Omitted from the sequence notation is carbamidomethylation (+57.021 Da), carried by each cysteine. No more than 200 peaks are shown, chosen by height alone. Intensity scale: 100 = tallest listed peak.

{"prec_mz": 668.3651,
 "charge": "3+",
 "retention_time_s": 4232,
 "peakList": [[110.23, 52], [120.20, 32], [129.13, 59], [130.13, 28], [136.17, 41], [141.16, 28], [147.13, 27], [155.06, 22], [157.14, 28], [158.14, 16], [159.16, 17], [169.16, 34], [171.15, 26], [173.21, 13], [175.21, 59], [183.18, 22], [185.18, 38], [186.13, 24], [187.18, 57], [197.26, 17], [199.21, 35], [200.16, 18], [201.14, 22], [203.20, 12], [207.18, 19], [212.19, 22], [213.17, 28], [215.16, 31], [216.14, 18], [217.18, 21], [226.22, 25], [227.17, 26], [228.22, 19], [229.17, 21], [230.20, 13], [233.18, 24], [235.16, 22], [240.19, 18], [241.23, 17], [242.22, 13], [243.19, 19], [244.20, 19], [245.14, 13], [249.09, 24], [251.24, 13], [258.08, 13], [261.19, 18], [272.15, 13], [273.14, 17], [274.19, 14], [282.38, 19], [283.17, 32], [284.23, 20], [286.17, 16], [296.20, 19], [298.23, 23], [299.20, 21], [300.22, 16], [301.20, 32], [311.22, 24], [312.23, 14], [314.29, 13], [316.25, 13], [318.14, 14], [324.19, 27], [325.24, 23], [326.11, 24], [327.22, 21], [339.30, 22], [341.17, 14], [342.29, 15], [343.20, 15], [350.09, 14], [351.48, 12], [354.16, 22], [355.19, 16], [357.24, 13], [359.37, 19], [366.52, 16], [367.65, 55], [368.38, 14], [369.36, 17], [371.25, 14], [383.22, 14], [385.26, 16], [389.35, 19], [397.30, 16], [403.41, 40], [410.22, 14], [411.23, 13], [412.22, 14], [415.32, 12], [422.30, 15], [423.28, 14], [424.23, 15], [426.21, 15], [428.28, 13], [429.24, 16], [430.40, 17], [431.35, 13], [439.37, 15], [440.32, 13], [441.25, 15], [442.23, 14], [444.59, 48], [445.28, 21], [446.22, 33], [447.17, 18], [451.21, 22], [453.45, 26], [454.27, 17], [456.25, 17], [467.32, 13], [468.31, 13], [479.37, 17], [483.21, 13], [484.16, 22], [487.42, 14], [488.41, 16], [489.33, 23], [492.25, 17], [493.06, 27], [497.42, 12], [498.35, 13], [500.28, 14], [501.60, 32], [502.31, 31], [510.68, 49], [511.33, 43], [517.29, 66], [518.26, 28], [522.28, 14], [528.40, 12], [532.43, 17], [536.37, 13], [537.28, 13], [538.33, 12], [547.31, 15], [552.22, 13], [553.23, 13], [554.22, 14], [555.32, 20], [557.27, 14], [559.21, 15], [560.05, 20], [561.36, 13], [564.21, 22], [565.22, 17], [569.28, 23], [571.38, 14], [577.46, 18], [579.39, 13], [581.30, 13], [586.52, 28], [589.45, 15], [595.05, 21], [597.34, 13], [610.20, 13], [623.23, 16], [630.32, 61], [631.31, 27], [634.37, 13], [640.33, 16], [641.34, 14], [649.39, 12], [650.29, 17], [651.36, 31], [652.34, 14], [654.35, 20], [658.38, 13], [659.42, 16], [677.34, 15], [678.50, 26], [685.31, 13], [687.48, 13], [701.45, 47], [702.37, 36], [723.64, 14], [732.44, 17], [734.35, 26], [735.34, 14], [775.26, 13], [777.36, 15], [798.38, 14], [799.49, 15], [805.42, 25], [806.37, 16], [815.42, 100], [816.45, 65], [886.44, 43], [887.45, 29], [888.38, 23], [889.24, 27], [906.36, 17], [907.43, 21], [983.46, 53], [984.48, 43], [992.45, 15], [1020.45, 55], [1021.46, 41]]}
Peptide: [+42.0106]-HRDLLGATNPANALAGTLR, probability 60%
Neutral mass: 2002.073 Da
What each peak is: y1 at 175.21, b2-18 at 318.14, b6^2+ at 367.65, b7^2+ at 403.41, y4 at 446.22, b3 at 451.21, y10^2+ at 492.25, b9^2+ at 510.68, y5 at 517.29, y5 13C at 518.26, b4 at 564.21, y6 at 630.32, y6 13C at 631.31, b5 at 677.34, b13^2+ at 687.48, y7 at 701.45, b6 at 734.35, b6 13C at 735.34, b7 at 805.42, b7 13C at 806.37, y8 at 815.42, y8 13C at 816.45, y9 at 886.44, y9 13C at 887.45, y10 at 983.46, b9 at 1020.45, b9 13C at 1021.46

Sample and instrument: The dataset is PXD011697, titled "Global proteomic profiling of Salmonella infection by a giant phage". Sample source (organism): Salmonella phage SPN3US. Sample conditions: material: cells; medium: M9CA medium with glucose. Proteolysis: trypsin. Measurements were performed with Orbitrap Fusion Lumos as the instrument. Fragment m/z values are accurate only to about 0.5.